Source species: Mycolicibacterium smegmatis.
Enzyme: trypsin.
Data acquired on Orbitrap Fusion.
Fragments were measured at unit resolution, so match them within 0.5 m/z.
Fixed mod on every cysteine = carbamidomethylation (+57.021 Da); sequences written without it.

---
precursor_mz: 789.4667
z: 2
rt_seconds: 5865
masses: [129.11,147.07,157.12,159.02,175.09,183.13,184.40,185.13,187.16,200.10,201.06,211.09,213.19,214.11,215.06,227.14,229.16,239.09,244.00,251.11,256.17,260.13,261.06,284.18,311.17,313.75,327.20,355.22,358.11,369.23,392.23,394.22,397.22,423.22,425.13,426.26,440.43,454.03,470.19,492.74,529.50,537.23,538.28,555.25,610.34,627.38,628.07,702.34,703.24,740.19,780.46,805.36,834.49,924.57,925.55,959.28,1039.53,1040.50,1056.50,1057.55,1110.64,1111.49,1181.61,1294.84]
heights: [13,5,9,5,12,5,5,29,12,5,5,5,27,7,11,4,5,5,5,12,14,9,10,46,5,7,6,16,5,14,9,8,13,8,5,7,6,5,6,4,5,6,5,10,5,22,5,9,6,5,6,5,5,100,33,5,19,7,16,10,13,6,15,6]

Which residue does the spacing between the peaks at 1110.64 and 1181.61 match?
The distance between the peaks is 70.97, which fits the residue mass of alanine (A), 71.04.

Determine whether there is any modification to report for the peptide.
Nope.

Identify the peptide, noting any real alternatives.
VLALAADPSLPLLER, 0.99

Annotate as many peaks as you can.
- y1-H2O, 157.12
- y1, 175.09
- a2, 185.13
- b2, 213.19
- a3, 256.17
- b3, 284.18
- a4, 369.23
- b4, 397.22
- a5, 440.43
- y5-NH3, 610.34
- y5, 627.38
- precursor-H2O++, 780.46
- y8, 924.57
- y8 isotope, 925.55
- y9, 1039.53
- y9 isotope, 1040.50
- y10, 1110.64
- y10 isotope, 1111.49
- y11, 1181.61
- y12, 1294.84

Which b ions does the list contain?
b2, b3 and b4.

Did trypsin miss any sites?
It has none.